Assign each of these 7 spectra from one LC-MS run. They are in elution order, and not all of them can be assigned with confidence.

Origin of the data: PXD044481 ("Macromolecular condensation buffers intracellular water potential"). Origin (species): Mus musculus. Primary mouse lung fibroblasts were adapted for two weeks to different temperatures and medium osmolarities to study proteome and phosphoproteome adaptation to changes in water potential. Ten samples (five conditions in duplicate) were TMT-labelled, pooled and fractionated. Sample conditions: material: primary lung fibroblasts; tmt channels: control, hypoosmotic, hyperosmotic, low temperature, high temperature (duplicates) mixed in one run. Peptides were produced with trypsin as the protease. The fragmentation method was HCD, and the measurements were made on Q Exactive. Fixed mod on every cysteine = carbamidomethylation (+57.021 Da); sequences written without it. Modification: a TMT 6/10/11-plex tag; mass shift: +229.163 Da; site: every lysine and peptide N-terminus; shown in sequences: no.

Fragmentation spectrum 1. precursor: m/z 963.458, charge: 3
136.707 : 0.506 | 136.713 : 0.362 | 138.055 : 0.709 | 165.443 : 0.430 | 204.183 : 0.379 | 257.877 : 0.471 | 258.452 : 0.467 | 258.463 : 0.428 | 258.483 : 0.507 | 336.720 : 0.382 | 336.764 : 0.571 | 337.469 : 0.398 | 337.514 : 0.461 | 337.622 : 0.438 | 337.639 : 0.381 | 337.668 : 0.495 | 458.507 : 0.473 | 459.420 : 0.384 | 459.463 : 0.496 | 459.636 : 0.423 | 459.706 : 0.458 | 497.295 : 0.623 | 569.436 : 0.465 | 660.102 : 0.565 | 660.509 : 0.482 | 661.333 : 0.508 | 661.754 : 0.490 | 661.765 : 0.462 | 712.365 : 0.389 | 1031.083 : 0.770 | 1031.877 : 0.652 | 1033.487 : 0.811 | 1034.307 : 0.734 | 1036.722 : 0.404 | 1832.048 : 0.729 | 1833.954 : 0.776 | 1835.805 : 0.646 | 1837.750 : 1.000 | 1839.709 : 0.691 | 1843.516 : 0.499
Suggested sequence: GKHPDGEEDGNSDQSQASEATGGR at M+1 (toss-up)
Ion assignments:
136.707 : 0.506 [?] | 136.713 : 0.362 [?] | 138.055 : 0.709 [?] | 165.443 : 0.430 [?] | 204.183 : 0.379 [?] | 257.877 : 0.471 [?] | 258.452 : 0.467 [?] | 258.463 : 0.428 [?] | 258.483 : 0.507 [?] | 336.720 : 0.382 [?] | 336.764 : 0.571 [?] | 337.469 : 0.398 [?] | 337.514 : 0.461 [?] | 337.622 : 0.438 [?] | 337.639 : 0.381 [?] | 337.668 : 0.495 [?] | 458.507 : 0.473 [?] | 459.420 : 0.384 [?] | 459.463 : 0.496 [?] | 459.636 : 0.423 [?] | 459.706 : 0.458 [?] | 497.295 : 0.623 [b5++] | 569.436 : 0.465 [?] | 660.102 : 0.565 [?] | 660.509 : 0.482 [?] | 661.333 : 0.508 [?] | 661.754 : 0.490 [?] | 661.765 : 0.462 [?] | 712.365 : 0.389 [b9++] | 1031.083 : 0.770 [?] | 1031.877 : 0.652 [?] | 1033.487 : 0.811 [?] | 1034.307 : 0.734 [?] | 1036.722 : 0.404 [?] | 1832.048 : 0.729 [?] | 1833.954 : 0.776 [?] | 1835.805 : 0.646 [?] | 1837.750 : 1.000 [y18] | 1839.709 : 0.691 [?] | 1843.516 : 0.499 [?]

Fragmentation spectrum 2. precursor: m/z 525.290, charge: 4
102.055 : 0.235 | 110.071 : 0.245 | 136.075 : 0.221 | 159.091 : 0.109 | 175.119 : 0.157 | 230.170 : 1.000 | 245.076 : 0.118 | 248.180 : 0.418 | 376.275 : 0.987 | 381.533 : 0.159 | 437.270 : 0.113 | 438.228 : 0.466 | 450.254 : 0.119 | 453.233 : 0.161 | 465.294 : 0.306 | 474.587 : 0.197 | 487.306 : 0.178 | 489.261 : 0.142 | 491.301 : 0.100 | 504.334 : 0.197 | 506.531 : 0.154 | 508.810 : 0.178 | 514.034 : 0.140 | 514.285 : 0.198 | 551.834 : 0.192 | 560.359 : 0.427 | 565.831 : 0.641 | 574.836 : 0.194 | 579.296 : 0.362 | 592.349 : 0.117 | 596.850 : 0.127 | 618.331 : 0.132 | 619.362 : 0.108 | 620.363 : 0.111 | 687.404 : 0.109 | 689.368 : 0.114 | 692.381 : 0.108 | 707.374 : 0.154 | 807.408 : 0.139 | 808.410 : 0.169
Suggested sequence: KNIDSNPYDTDK at M+1 (near certain)
Theoretical neutral mass: 2096.1358 Da | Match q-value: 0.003 | Protein: Vesicle-fusing ATPase (Nsf, P46460) | Location: 105-116 | Taxon: Mus musculus
Ion assignments:
102.055 : 0.235 [?] | 110.071 : 0.245 [?] | 136.075 : 0.221 [Imm-Y] | 159.091 : 0.109 [?] | 175.119 : 0.157 [?] | 230.170 : 1.000 [intact tag] | 245.076 : 0.118 [?] | 248.180 : 0.418 [?] | 376.275 : 0.987 [y1] | 381.533 : 0.159 [?] | 437.270 : 0.113 [?] | 438.228 : 0.466 [?] | 450.254 : 0.119 [?] | 453.233 : 0.161 [?] | 465.294 : 0.306 [b4++] | 474.587 : 0.197 [?] | 487.306 : 0.178 [?] | 489.261 : 0.142 [?] | 491.301 : 0.100 [y2] | 504.334 : 0.197 [?] | 506.531 : 0.154 [?] | 508.810 : 0.178 [b5++] | 514.034 : 0.140 [?] | 514.285 : 0.198 [?] | 551.834 : 0.192 [?] | 560.359 : 0.427 [?] | 565.831 : 0.641 [b6++] | 574.836 : 0.194 [?] | 579.296 : 0.362 [?] | 592.349 : 0.117 [y3] | 596.850 : 0.127 [?] | 618.331 : 0.132 [?] | 619.362 : 0.108 [?] | 620.363 : 0.111 [?] | 687.404 : 0.109 [?] | 689.368 : 0.114 [y4-H2O] | 692.381 : 0.108 [?] | 707.374 : 0.154 [y4] | 807.408 : 0.139 [?] | 808.410 : 0.169 [?]

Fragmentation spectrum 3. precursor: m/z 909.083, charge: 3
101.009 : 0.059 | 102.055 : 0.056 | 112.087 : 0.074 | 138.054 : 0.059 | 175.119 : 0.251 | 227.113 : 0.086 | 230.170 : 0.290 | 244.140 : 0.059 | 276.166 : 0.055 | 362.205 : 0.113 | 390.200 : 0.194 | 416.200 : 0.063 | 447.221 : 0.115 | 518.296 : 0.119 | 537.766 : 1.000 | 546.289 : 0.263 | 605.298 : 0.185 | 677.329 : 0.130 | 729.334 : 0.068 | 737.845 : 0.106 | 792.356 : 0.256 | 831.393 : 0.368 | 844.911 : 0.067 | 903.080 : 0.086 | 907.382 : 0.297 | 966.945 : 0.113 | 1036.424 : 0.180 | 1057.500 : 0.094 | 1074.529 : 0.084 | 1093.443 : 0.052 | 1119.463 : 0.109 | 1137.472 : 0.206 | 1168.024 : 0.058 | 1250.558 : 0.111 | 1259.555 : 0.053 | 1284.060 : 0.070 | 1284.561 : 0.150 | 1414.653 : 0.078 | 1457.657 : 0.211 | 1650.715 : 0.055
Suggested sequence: CGVMDDETLPTSDSRPESQNTR at M+1 (near certain)
Theoretical neutral mass: 2723.2330 Da | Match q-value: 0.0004 | Protein: A disintegrin and metalloproteinase with thrombospondin motifs 1 (Adamts1, P97857) | Location: 206-227 | Taxon: Mus musculus
Ion assignments:
101.009 : 0.059 [?] | 102.055 : 0.056 [Imm-E] | 112.087 : 0.074 [Imm-R-NH3] | 138.054 : 0.059 [?] | 175.119 : 0.251 [y1] | 227.113 : 0.086 [?] | 230.170 : 0.290 [intact tag] | 244.140 : 0.059 [int. SR] | 276.166 : 0.055 [y2] | 362.205 : 0.113 [a1] | 390.200 : 0.194 [b1] | 416.200 : 0.063 [y7++] | 447.221 : 0.115 [b2] | 518.296 : 0.119 [a3] | 537.766 : 1.000 [y9++] | 546.289 : 0.263 [b3] | 605.298 : 0.185 [y5] | 677.329 : 0.130 [b4] | 729.334 : 0.068 [y13-NH3++] | 737.845 : 0.106 [y13++] | 792.356 : 0.256 [b5] | 831.393 : 0.368 [y7] | 844.911 : 0.067 [y15++] | 903.080 : 0.086 [parent-NH3+++] | 907.382 : 0.297 [b6] | 966.945 : 0.113 [y17++] | 1036.424 : 0.180 [b7] | 1057.500 : 0.094 [y9-NH3] | 1074.529 : 0.084 [y9] | 1093.443 : 0.052 [?] | 1119.463 : 0.109 [b8-H2O] | 1137.472 : 0.206 [b8] | 1168.024 : 0.058 [b19++] | 1250.558 : 0.111 [b9] | 1259.555 : 0.053 [y11-NH3] | 1284.060 : 0.070 [?] | 1284.561 : 0.150 [?] | 1414.653 : 0.078 [?] | 1457.657 : 0.211 [y13-NH3] | 1650.715 : 0.055 [b13]

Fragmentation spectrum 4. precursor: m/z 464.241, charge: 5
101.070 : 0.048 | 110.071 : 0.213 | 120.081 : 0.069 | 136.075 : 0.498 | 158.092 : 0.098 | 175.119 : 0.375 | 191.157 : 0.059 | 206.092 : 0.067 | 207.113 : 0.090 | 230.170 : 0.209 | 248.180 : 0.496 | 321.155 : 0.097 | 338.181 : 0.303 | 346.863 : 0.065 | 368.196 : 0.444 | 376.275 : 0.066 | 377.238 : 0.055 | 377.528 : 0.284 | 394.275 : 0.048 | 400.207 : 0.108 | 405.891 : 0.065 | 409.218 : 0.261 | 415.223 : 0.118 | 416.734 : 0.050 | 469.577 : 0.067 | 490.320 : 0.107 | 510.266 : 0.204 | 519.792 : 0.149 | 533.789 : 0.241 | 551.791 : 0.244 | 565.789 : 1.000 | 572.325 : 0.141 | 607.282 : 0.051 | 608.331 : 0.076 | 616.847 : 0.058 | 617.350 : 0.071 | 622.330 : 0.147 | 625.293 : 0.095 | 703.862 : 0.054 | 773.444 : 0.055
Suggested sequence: RHEM[Oxidation]PPHIYAITDTAYR at M+1 (near certain)
Theoretical neutral mass: 2315.1684 Da | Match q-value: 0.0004 | Protein: Myosin-9 (Myh9, Q8VDD5) | Location: 143-159 | Taxon: Mus musculus
Ion assignments:
101.070 : 0.048 [?] | 110.071 : 0.213 [Imm-H] | 120.081 : 0.069 [?] | 136.075 : 0.498 [Imm-Y] | 158.092 : 0.098 [y1-NH3] | 175.119 : 0.375 [y1] | 191.157 : 0.059 [?] | 206.092 : 0.067 [?] | 207.113 : 0.090 [?] | 230.170 : 0.209 [intact tag] | 248.180 : 0.496 [?] | 321.155 : 0.097 [y2-NH3] | 338.181 : 0.303 [y2] | 346.863 : 0.065 [?] | 368.196 : 0.444 [?] | 376.275 : 0.066 [?] | 377.238 : 0.055 [?] | 377.528 : 0.284 [b7+++] | 394.275 : 0.048 [?] | 400.207 : 0.108 [b4++] | 405.891 : 0.065 [?] | 409.218 : 0.261 [y3] | 415.223 : 0.118 [b8+++] | 416.734 : 0.050 [?] | 469.577 : 0.067 [b9+++] | 490.320 : 0.107 [?] | 510.266 : 0.204 [y4] | 519.792 : 0.149 [?] | 533.789 : 0.241 [?] | 551.791 : 0.244 [?] | 565.789 : 1.000 [b7++] | 572.325 : 0.141 [?] | 607.282 : 0.051 [y5-H2O] | 608.331 : 0.076 [?] | 616.847 : 0.058 [?] | 617.350 : 0.071 [?] | 622.330 : 0.147 [b8++] | 625.293 : 0.095 [y5] | 703.862 : 0.054 [b9++] | 773.444 : 0.055 [?]

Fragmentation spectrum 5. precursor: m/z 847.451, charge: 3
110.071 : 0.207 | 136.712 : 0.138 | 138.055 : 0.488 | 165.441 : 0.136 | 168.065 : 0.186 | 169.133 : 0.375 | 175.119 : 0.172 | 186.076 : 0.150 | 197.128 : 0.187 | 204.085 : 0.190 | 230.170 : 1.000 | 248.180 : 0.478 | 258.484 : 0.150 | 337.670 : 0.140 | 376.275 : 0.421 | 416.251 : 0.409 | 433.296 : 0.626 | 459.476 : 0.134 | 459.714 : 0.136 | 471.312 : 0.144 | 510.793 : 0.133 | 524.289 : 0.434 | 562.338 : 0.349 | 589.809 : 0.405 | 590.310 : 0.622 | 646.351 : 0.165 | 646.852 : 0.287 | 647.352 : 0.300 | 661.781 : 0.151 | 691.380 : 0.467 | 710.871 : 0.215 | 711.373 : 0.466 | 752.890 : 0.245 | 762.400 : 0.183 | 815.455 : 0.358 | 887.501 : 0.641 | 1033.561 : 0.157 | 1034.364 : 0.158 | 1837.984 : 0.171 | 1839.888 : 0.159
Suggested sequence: KEDSEMLETEPVEEGK at M+3 (near certain)
Theoretical neutral mass: 2536.3187 Da | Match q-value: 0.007 | Protein: Mitogen-activated protein kinase 6 (Mapk6, Q61532) | Location: 635-650 | Taxon: Mus musculus
Ion assignments:
110.071 : 0.207 [?] | 136.712 : 0.138 [?] | 138.055 : 0.488 [?] | 165.441 : 0.136 [?] | 168.065 : 0.186 [?] | 169.133 : 0.375 [?] | 175.119 : 0.172 [?] | 186.076 : 0.150 [?] | 197.128 : 0.187 [?] | 204.085 : 0.190 [?] | 230.170 : 1.000 [intact tag] | 248.180 : 0.478 [?] | 258.484 : 0.150 [?] | 337.670 : 0.140 [?] | 376.275 : 0.421 [y1] | 416.251 : 0.409 [b3++] | 433.296 : 0.626 [y2] | 459.476 : 0.134 [?] | 459.714 : 0.136 [?] | 471.312 : 0.144 [?] | 510.793 : 0.133 [?] | 524.289 : 0.434 [b5++] | 562.338 : 0.349 [y3] | 589.809 : 0.405 [b6++] | 590.310 : 0.622 [b6++ M+1] | 646.351 : 0.165 [b7++] | 646.852 : 0.287 [b7++ M+1] | 647.352 : 0.300 [b7++ M+2] | 661.781 : 0.151 [?] | 691.380 : 0.467 [y4] | 710.871 : 0.215 [b8++] | 711.373 : 0.466 [b8++ M+1] | 752.890 : 0.245 [?] | 762.400 : 0.183 [?] | 815.455 : 0.358 [?] | 887.501 : 0.641 [y6] | 1033.561 : 0.157 [?] | 1034.364 : 0.158 [?] | 1837.984 : 0.171 [?] | 1839.888 : 0.159 [?]

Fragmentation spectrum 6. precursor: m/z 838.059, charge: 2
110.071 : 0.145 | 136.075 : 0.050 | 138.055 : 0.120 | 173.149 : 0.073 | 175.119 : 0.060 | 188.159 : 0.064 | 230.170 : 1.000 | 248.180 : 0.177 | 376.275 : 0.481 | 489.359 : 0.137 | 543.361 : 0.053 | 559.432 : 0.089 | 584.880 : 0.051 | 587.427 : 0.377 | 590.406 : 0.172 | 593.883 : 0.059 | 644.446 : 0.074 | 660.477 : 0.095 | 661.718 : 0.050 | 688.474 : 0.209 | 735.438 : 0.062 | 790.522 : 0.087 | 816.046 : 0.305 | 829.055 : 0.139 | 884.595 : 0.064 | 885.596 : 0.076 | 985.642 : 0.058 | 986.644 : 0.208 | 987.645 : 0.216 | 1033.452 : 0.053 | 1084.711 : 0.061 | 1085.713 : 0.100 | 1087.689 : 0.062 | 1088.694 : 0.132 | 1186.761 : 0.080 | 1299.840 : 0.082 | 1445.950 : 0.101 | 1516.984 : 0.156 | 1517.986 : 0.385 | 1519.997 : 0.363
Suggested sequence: KTPVTVTLK at M+1 (near certain)
Theoretical neutral mass: 1673.1060 Da | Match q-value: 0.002 | Protein: Hypoxia up-regulated protein 1 (Hyou1, Q9JKR6) | Location: 67-75 | Taxon: Mus musculus
Ion assignments:
110.071 : 0.145 [?] | 136.075 : 0.050 [?] | 138.055 : 0.120 [?] | 173.149 : 0.073 [?] | 175.119 : 0.060 [?] | 188.159 : 0.064 [?] | 230.170 : 1.000 [intact tag] | 248.180 : 0.177 [?] | 376.275 : 0.481 [y1] | 489.359 : 0.137 [y2] | 543.361 : 0.053 [?] | 559.432 : 0.089 [a1] | 584.880 : 0.051 [?] | 587.427 : 0.377 [b1] | 590.406 : 0.172 [y3] | 593.883 : 0.059 [?] | 644.446 : 0.074 [?] | 660.477 : 0.095 [a2] | 661.718 : 0.050 [?] | 688.474 : 0.209 [b2] | 735.438 : 0.062 [?] | 790.522 : 0.087 [y5] | 816.046 : 0.305 [?] | 829.055 : 0.139 [?] | 884.595 : 0.064 [b4] | 885.596 : 0.076 [b4 M+1] | 985.642 : 0.058 [b5] | 986.644 : 0.208 [y7] | 987.645 : 0.216 [y7 M+1] | 1033.452 : 0.053 [?] | 1084.711 : 0.061 [b6] | 1085.713 : 0.100 [b6 M+1] | 1087.689 : 0.062 [y8] | 1088.694 : 0.132 [y8 M+1] | 1186.761 : 0.080 [?] | 1299.840 : 0.082 [?] | 1445.950 : 0.101 [?] | 1516.984 : 0.156 [?] | 1517.986 : 0.385 [?] | 1519.997 : 0.363 [?]

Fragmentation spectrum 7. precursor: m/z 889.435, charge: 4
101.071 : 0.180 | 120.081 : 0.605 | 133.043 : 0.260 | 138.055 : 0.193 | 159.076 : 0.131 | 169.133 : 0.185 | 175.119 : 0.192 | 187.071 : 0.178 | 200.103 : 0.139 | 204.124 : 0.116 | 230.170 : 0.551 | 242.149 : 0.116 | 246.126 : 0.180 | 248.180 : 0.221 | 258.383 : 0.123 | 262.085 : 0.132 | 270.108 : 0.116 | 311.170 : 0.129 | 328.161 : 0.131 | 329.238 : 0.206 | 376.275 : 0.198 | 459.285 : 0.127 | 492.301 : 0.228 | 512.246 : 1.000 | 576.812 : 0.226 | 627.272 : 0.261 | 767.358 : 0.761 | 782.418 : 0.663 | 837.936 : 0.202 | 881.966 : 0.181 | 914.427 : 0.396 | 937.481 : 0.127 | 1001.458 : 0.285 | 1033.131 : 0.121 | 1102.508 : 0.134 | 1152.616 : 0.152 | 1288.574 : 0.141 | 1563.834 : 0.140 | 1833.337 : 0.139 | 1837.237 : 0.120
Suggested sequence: VYCDFSTGETCIQAQPVNTPAKN[Deamidated]SYSR at M+2 (very likely)
Theoretical neutral mass: 3551.7067 Da | Protein: Collagen alpha-2(I) chain (Col1a2, Q01149) | Location: 1199-1225 | Taxon: Mus musculus
Ion assignments:
101.071 : 0.180 [Imm-Q] | 120.081 : 0.605 [Imm-F] | 133.043 : 0.260 [Imm-C(cam)] | 138.055 : 0.193 [?] | 159.076 : 0.131 [int. TG] | 169.133 : 0.185 [?] | 175.119 : 0.192 [y1] | 187.071 : 0.178 [int. GE] | 200.103 : 0.139 [int. QA] | 204.124 : 0.116 [?] | 230.170 : 0.551 [intact tag] | 242.149 : 0.116 [int. IQ] | 246.126 : 0.180 [?] | 248.180 : 0.221 [?] | 258.383 : 0.123 [?] | 262.085 : 0.132 [int. TC] | 270.108 : 0.116 [?] | 311.170 : 0.129 [int. PVN] | 328.161 : 0.131 [int. QAQ] | 329.238 : 0.206 [b1] | 376.275 : 0.198 [?] | 459.285 : 0.127 [?] | 492.301 : 0.228 [b2] | 512.246 : 1.000 [y4] | 576.812 : 0.226 [y8++] | 627.272 : 0.261 [y5] | 767.358 : 0.761 [b4] | 782.418 : 0.663 [y12++] | 837.936 : 0.202 [y13-NH3++] | 881.966 : 0.181 [y14++] | 914.427 : 0.396 [b5] | 937.481 : 0.127 [y15-NH3++] | 1001.458 : 0.285 [b6] | 1033.131 : 0.121 [?] | 1102.508 : 0.134 [b7] | 1152.616 : 0.152 [y8] | 1288.574 : 0.141 [b9] | 1563.834 : 0.140 [y12] | 1833.337 : 0.139 [?] | 1837.237 : 0.120 [?]